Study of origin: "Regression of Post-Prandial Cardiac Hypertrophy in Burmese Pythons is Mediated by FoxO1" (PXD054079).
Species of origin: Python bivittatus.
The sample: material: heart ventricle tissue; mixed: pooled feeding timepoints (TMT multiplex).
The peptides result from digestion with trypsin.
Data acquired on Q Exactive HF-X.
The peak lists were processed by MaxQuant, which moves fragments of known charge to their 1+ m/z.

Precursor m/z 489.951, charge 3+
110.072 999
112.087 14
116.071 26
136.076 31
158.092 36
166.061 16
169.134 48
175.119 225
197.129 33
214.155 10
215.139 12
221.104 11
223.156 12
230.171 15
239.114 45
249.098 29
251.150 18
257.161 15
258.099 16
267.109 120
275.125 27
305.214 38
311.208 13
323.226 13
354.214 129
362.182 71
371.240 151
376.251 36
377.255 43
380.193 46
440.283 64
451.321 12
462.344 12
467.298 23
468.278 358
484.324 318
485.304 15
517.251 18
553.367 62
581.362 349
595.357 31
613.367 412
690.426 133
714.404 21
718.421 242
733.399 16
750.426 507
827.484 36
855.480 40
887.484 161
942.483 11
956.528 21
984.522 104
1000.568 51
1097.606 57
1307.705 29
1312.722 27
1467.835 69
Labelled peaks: 175.119 -> y1 +R | 371.240 -> y3 +PV | 484.324 -> y4 +L | 613.367 -> y5 +E | 750.426 -> y6 +H | 887.484 -> y7 +H | 1000.568 -> y8 +L | 468.278 -> b1 +(+304.21)-Y | 581.362 -> b2 +L | 718.421 -> b3 +H | 855.480 -> b4 +H | 984.522 -> b5 +E | 1097.606 -> b6 +L | 158.092 -> y1-17 | 257.161 -> y2-17 | 354.214 -> y3-17 | 467.298 -> y4-17 | 595.357 -> y5-18 | 733.399 -> y6-17 | 440.283 -> a1 | 553.367 -> a2 | 690.426 -> a3 | 827.484 -> a4 | 956.528 -> a5 | 1467.835 -> prec | 169.134 -> int(PV-28) | 197.129 -> int(PV) | 223.156 -> int(LH-28) | 239.114 -> int(HE-28) | 249.098 -> int(HE-18) | 251.150 -> int(LH) | 267.109 -> int(HE) | 275.125 -> int(HH) | 362.182 -> int(HEL-18) | 380.193 -> int(HEL) | 517.251 -> int(LHHE) | 110.072 -> imm. H | 112.087 -> imm. R-17 | 136.076 -> imm. Y | 305.214 -> tag ion
Peptide candidates:
- (+304.21)-YLHHELPVR, probability 99%
Modifications: a TMTpro tag on the N-terminus; Chemical formula: C62[13C]7H107N17[15N]2O16; Calculated mass: 1466.8319 Da; Explained intensity: 94%; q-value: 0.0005; Protein match: Protein-serine/threonine kinase (BCKDK, A0A9F2R6R3); Measured neutral mass: 1466.831 Da